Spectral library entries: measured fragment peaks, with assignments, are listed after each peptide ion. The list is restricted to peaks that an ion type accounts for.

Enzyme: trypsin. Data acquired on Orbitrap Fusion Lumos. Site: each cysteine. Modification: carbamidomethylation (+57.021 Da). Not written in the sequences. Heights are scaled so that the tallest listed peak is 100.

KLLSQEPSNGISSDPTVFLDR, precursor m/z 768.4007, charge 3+
101.071 2 immonium Q
120.080 1 immonium F
143.117 2 internal GI-28
171.112 2 internal GI
172.070 2 internal NG
175.118 15 y1
181.097 3 internal PT-18
183.112 2 internal LS-18
185.091 2 internal PS
199.108 3 internal PT
201.122 6 internal LS
213.085 2 internal DP
216.097 2 internal SQ
242.186 2 b2
258.110 2 internal QE
280.167 2 internal PTV-18
290.145 2 y2
298.176 2 internal PTV
337.260 2 b3-18
345.140 2 internal SQE
355.270 3 b3
356.156 5 internal PSNG
386.201 2 y3-17
403.229 3 y3
550.298 19 y4
649.365 10 y5
699.404 14 b6
750.411 15 y6
829.459 4 y7-18
847.466 100 y7
962.488 11 y8
997.519 2 b9
1037.528 4 b10-17
1049.522 10 y9
1054.558 12 b10
1118.543 2 y10-18
1119.522 2 y10-17
1136.552 39 y10
Probability correct: 99%